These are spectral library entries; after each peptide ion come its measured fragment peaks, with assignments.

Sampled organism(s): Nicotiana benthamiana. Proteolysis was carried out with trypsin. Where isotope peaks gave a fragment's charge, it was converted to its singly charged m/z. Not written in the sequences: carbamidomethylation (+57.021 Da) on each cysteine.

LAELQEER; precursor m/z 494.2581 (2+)
101.071 7 imm. Q
102.055 11 imm. E
110.071 2
120.081 2
129.066 1
129.102 14
130.086 5
136.075 2
138.055 4
143.118 3
147.113 13
151.086 2
154.097 2
155.081 6
157.133 55 a2
158.092 1 y1-17
159.113 1
169.097 2
171.113 1
172.108 4
173.092 3 int. AE-28
173.128 2
175.119 13 y1
182.092 3
183.076 2 int. AE-18
185.128 49 b2
187.144 1
197.128 6
200.103 3
200.139 3
201.087 7 int. AE
201.123 4
202.053 1
212.102 2
214.118 1
215.102 2
215.139 6 int. EL-28
216.133 3
221.128 1
225.123 3 int. EL-18
228.134 2
234.145 15
242.149 2 int. LQ
243.079 2
243.134 2 int. EL
244.093 3
254.150 3
275.207 2
282.144 2
299.171 1
304.161 11 y2
314.171 21 b3
343.161 5
347.229 8
353.182 2
394.727 1
396.188 3
397.169 2
399.260 1 a4
415.194 2 y3-18
427.255 1 b4
433.203 17 y3
442.228 1 int. AELQ
446.298 3
524.245 4
525.226 4
532.273 3
543.250 3 y4-18
544.234 6 y4-17
557.330 3
561.262 38 y4
574.356 4
589.367 3
615.356 3
623.314 7
624.304 3
672.355 2
674.346 54 y5
686.393 3
689.382 18
718.407 2
727.383 1
729.349 1
736.398 3
757.425 2
785.378 8 y6-18
786.368 3 y6-17
788.451 12
801.445 2
803.388 100 y6
856.414 2 y7-18
857.399 2 y7-17
859.486 2
874.425 72 y7
951.522 2
969.537 35
1058.489 2
1145.517 1
1221.614 2
1379.617 2
Match confidence: 99%